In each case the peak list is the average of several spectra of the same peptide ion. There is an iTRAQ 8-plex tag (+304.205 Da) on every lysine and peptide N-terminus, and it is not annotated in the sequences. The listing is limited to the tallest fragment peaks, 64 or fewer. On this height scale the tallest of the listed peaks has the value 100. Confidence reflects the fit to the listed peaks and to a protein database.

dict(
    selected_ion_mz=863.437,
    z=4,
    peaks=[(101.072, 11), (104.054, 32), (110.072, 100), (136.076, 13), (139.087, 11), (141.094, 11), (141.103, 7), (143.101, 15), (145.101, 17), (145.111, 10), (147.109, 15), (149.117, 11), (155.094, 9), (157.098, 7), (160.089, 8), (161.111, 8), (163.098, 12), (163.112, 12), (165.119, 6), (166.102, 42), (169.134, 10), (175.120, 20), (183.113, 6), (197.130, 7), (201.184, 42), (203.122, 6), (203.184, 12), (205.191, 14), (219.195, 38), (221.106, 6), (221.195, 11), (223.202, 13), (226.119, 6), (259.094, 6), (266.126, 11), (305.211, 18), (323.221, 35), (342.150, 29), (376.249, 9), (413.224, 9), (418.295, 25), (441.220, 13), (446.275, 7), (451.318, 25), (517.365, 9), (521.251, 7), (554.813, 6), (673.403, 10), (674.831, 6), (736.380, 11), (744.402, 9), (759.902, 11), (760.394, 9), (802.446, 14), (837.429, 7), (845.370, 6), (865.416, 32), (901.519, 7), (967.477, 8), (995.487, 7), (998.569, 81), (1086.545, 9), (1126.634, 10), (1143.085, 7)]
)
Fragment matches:
* 175.120 = y1 +R
* 446.275 = y4 +ASL
* 673.403 = y6 +QV
* 802.446 = y7 +E
* 901.519 = y8 +V
* 998.569 = y9 +P
* 1126.634 = y10 +Q
* 674.831 = b9++
* 995.487 = b16++
* 554.813 = y10-H2O++
* 101.072 = Q immonium
* 104.054 = M immonium
* 110.072 = H immonium
* 136.076 = Y immonium
* 305.211 = whole tag
Sequences that fit: {"Q(-17.03)VMVYTHDSIGLGEDGPTHQPVEQVASLR": "fairly confident"}
Modifications: cyclisation to pyroglutamate on Q1; Chemical formula: C143[13C]7H236N41[15N]O49S; Theoretical neutral mass: 3449.7192 Da; Matched intensity: 34%; Protein match: Transketolase 1 (tktA, P27302); Position in protein: 455-483

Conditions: Species of origin: Escherichia coli. The peptide ions were fragmented by HCD.